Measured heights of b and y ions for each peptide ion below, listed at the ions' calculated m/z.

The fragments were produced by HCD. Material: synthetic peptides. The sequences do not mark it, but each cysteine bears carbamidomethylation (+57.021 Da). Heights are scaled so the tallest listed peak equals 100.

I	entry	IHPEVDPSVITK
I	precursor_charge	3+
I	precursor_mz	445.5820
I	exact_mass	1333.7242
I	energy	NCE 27
147.113 / 11 [y1]
230.660 / 2 [y4^2+]
239.126 / 1 [b4^2+]
248.160 / 23 [y2]
251.150 / 58 [b2]
288.661 / 2 [b5^2+]
322.703 / 98 [y6^2+]
346.174 / 16 [b6^2+]
348.203 / 1 [b3]
361.245 / 27 [y3]
380.216 / 6 [y7^2+]
394.701 / 3 [b7^2+]
429.750 / 1 [y8^2+]
460.313 / 28 [y4]
477.246 / 45 [b4]
542.798 / 6 [y10^2+]
547.345 / 37 [y5]
576.314 / 38 [b5]
644.398 / 100 [y6]
691.341 / 43 [b6]
759.425 / 8 [y7]
788.394 / 1 [b7]
858.493 / 1 [y8]
875.426 / 5 [b8]
974.494 / 1 [b9]
//

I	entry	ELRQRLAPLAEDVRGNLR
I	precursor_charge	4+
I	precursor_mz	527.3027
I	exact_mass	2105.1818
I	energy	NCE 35
175.119 / 17 [y1]
243.134 / 1 [b2]
288.203 / 2 [y2]
308.188 / 1 [y5^2+]
342.201 / 2 [b5^2+]
357.722 / 100 [y6^2+]
398.743 / 1 [b6^2+]
399.235 / 1 [b3]
402.246 / 2 [y3]
413.898 / 1 [y11^3+]
415.236 / 4 [y7^2+]
434.262 / 3 [b7^2+]
459.267 / 4 [y4]
479.757 / 1 [y8^2+]
515.275 / 3 [y9^2+]
527.306 / 81 [y14^3+]
549.981 / 1 [b14^3+]
569.992 / 1 [y15^3+]
571.817 / 2 [y10^2+]
574.849 / 2 [b10^2+]
607.003 / 1 [b16^3+]
620.344 / 8 [y11^2+]
639.370 / 3 [b11^2+]
644.697 / 1 [b17^3+]
655.862 / 2 [y12^2+]
696.883 / 39 [b12^2+]
712.404 / 12 [y13^2+]
//

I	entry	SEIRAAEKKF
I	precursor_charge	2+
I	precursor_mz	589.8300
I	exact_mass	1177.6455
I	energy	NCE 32
166.086 / 5 [y1]
217.082 / 6 [b2]
294.181 / 24 [y2]
481.793 / 13 [y8^2+]
507.291 / 72 [b9^2+]
628.341 / 7 [b6]
757.384 / 35 [b7]
885.479 / 100 [b8]
//

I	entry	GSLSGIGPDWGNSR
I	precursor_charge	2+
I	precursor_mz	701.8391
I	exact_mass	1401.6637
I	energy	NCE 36
145.061 / 6 [b2]
175.119 / 16 [y1]
258.145 / 7 [b3]
262.151 / 7 [y2]
402.198 / 6 [b5]
416.191 / 5 [y7^2+]
433.215 / 13 [y4]
444.702 / 5 [y8^2+]
619.295 / 83 [y5]
734.322 / 6 [y6]
831.374 / 35 [y7]
888.396 / 100 [y8]
1001.480 / 12 [y9]
1058.501 / 23 [y10]
1145.533 / 20 [y11]
//

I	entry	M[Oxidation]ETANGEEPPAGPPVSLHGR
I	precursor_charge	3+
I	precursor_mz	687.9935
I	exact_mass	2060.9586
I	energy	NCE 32
175.119 / 3 [y1]
232.140 / 6 [y2]
277.085 / 16 [b2]
369.199 / 7 [y3]
378.133 / 8 [b3]
383.222 / 11 [y7^2+]
431.748 / 29 [y8^2+]
449.170 / 5 [b4]
460.259 / 6 [y9^2+]
544.304 / 19 [y11^2+]
563.213 / 4 [b5]
569.315 / 12 [y5]
592.830 / 100 [y12^2+]
668.384 / 3 [y6]
749.277 / 6 [b7]
765.437 / 34 [y7]
807.405 / 2 [y16^2+]
862.489 / 28 [y8]
878.320 / 13 [b8]
919.511 / 30 [y9]
990.548 / 17 [y10]
1087.601 / 32 [y11]
1200.484 / 3 [b12]
//

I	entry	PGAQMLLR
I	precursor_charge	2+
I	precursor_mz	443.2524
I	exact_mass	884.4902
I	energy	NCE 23
155.081 / 29 [b2]
175.119 / 15 [y1]
226.119 / 23 [b3]
288.203 / 11 [y2]
354.177 / 18 [b4]
401.287 / 15 [y3]
485.218 / 7 [b5]
532.328 / 34 [y4]
598.302 / 6 [b6]
660.386 / 29 [y5]
711.386 / 8 [b7]
731.423 / 42 [y6]
788.445 / 100 [y7]
//

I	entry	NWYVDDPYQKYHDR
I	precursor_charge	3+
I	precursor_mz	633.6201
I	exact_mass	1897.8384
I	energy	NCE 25
175.119 / 3 [y1]
301.130 / 19 [b2]
464.193 / 8 [b3]
553.773 / 27 [y8^2+]
590.268 / 2 [y4]
611.286 / 10 [y9^2+]
668.799 / 14 [y10^2+]
718.334 / 41 [y11^2+]
799.865 / 100 [y12^2+]
//

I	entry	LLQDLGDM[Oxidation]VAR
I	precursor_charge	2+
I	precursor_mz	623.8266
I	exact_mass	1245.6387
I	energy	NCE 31
175.119 / 79 [y1]
227.175 / 49 [b2]
246.156 / 19 [y2]
345.224 / 8 [y3]
355.234 / 7 [b3]
389.200 / 17 [y7^2+]
492.260 / 23 [y4]
510.743 / 10 [y9^2+]
567.285 / 20 [y10^2+]
607.287 / 21 [y5]
664.308 / 100 [y6]
777.392 / 49 [y7]
892.419 / 67 [y8]
1020.478 / 43 [y9]
//

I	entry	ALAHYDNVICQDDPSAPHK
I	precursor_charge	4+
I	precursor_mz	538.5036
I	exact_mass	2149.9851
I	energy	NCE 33
147.113 / 13 [y1]
185.128 / 6 [b2]
191.116 / 1 [y3^2+]
284.172 / 17 [y2]
318.677 / 29 [y6^2+]
376.190 / 3 [y7^2+]
381.224 / 72 [y3]
393.182 / 4 [b7^2+]
393.224 / 14 [b4]
423.196 / 1 [y11^3+]
442.717 / 4 [b8^2+]
452.262 / 12 [y4]
494.233 / 1 [y13^3+]
497.733 / 3 [y9^2+]
539.294 / 29 [y5]
556.288 / 11 [b5]
577.748 / 36 [y10^2+]
634.290 / 5 [y11^2+]
636.346 / 96 [y6]
671.315 / 19 [b6]
751.373 / 17 [y7]
785.358 / 100 [b7]
866.400 / 30 [y8]
884.426 / 69 [b8]
994.459 / 11 [y9]
997.510 / 4 [b9]
1154.490 / 3 [y10]
//

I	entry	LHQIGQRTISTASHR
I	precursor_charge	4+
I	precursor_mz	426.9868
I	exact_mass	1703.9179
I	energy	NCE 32
156.593 / 10 [y2^2+]
175.119 / 32 [y1]
200.109 / 16 [y3^2+]
235.627 / 13 [y4^2+]
251.150 / 63 [b2]
286.151 / 6 [y5^2+]
312.178 / 27 [y2]
312.179 / 27 [b8^3+]
329.667 / 6 [y6^2+]
379.209 / 21 [b3]
399.210 / 100 [y3]
405.218 / 3 [y11^3+]
467.764 / 37 [b8^2+]
470.247 / 53 [y4]
492.293 / 4 [b4]
514.783 / 5 [y9^2+]
524.307 / 15 [b9^2+]
531.285 / 21 [y14^3+]
567.823 / 15 [b10^2+]
571.295 / 21 [y5]
578.813 / 4 [y10^2+]
607.323 / 39 [y11^2+]
618.346 / 7 [b11^2+]
658.327 / 21 [y6]
663.865 / 13 [y12^2+]
727.895 / 8 [y13^2+]
//

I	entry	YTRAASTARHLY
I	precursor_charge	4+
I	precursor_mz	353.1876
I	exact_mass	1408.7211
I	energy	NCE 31
182.081 / 100 [y1]
246.632 / 2 [b4^2+]
254.142 / 2 [y6^3+]
265.118 / 3 [b2]
295.165 / 25 [y2]
330.185 / 4 [y5^2+]
372.528 / 2 [b10^3+]
376.190 / 1 [b7^2+]
380.709 / 7 [y6^2+]
382.544 / 8 [y10^3+]
410.223 / 7 [b11^3+]
416.227 / 71 [y11^3+]
421.219 / 8 [b3]
424.225 / 15 [y7^2+]
432.224 / 6 [y3]
459.743 / 9 [y8^2+]
489.759 / 53 [b9^2+]
492.257 / 6 [b4]
495.262 / 2 [y9^2+]
558.289 / 17 [b10^2+]
563.294 / 4 [b5]
588.325 / 16 [y4]
650.326 / 3 [b6]
659.362 / 29 [y5]
760.410 / 9 [y6]
822.410 / 4 [b8]
847.442 / 5 [y7]
978.512 / 3 [b9]
//

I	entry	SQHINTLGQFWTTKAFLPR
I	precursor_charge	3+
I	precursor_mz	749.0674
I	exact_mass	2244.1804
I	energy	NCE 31
175.119 / 14 [y1]
216.098 / 27 [b2]
272.172 / 29 [y2]
353.157 / 100 [b3]
366.232 / 6 [y6^2+]
385.256 / 18 [y3]
416.756 / 8 [y7^2+]
466.241 / 37 [b4]
467.279 / 7 [y8^2+]
490.251 / 2 [b9^2+]
532.324 / 29 [y4]
560.319 / 24 [y9^2+]
563.786 / 3 [b10^2+]
580.284 / 13 [b5]
603.361 / 76 [y5]
633.853 / 11 [y10^2+]
681.331 / 14 [b6]
697.883 / 3 [y11^2+]
726.393 / 33 [y12^2+]
731.456 / 28 [y6]
782.935 / 17 [y13^2+]
794.416 / 17 [b7]
832.504 / 47 [y7]
851.437 / 12 [b8]
890.481 / 71 [y15^2+]
930.973 / 3 [b16^2+]
933.552 / 70 [y8]
947.023 / 33 [y16^2+]
979.496 / 29 [b9]
1015.552 / 19 [y17^2+]
1119.631 / 36 [y9]
1126.564 / 17 [b10]
1266.699 / 16 [y10]
1312.643 / 3 [b11]
1451.779 / 11 [y12]
//

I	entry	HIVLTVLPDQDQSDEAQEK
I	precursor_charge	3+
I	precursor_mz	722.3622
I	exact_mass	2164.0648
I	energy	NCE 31
147.113 / 46 [y1]
251.150 / 52 [b2]
276.155 / 15 [y2]
332.213 / 16 [b6^2+]
350.219 / 35 [b3]
404.214 / 15 [y3]
463.303 / 36 [b4]
475.251 / 29 [y4]
564.350 / 58 [b5]
604.294 / 23 [y5]
663.419 / 92 [b6]
695.292 / 100 [y12^2+]
719.321 / 19 [y6]
776.503 / 81 [b7]
806.353 / 61 [y7]
934.411 / 21 [y8]
1049.438 / 36 [y9]
1292.524 / 19 [y11]
1389.576 / 40 [y12]
//

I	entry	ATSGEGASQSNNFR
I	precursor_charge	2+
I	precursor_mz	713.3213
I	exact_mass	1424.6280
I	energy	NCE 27
173.092 / 13 [b2]
175.119 / 12 [y1]
446.188 / 22 [b5]
550.273 / 13 [y4]
574.247 / 13 [b7]
627.279 / 43 [y12^2+]
637.305 / 45 [y5]
661.279 / 14 [b8]
765.364 / 30 [y6]
852.396 / 86 [y7]
923.433 / 20 [y8]
980.454 / 100 [y9]
1109.497 / 18 [y10]
1166.518 / 16 [y11]
1253.551 / 19 [y12]
//